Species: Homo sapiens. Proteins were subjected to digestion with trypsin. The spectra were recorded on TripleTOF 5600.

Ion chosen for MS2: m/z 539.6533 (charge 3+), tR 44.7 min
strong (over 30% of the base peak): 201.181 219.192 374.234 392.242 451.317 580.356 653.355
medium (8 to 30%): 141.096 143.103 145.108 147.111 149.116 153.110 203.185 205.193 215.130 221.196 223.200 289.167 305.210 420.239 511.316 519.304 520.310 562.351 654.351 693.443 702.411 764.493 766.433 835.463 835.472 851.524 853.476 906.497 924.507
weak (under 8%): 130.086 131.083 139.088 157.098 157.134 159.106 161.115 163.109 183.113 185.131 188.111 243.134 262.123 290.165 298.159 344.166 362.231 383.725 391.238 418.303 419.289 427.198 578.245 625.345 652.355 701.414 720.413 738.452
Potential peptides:
* [+304.2054]-SFNLSALEK[+304.2054]: 99%
Modified residues: an iTRAQ 8-plex tag on the N-terminus and an iTRAQ 8-plex tag on K9; Molecular formula: C59[13C]14H121N17[15N]2O21; Monoisotopic mass: 1615.9395 Da; Precursor mass error: -0.9 ppm; Cleavages seen: 7 of 8; Protein match: Acylamino-acid-releasing enzyme (APEH, P13798)
Peak labels:
- 451.317: y1
- 580.356: y2
- 693.443: y3
- 764.493: y4
- 851.524: y5
- 392.242: b1
- 653.355: b3
- 766.433: b4
- 853.476: b5
- 924.507: b6
- 562.351: y2-H2O
- 374.234: y4-NH3^2
- 835.463: b5-H2O
- 906.497: b6-H2O
- 511.316: a2
- 243.134: internal-LE
- 305.210: tag ion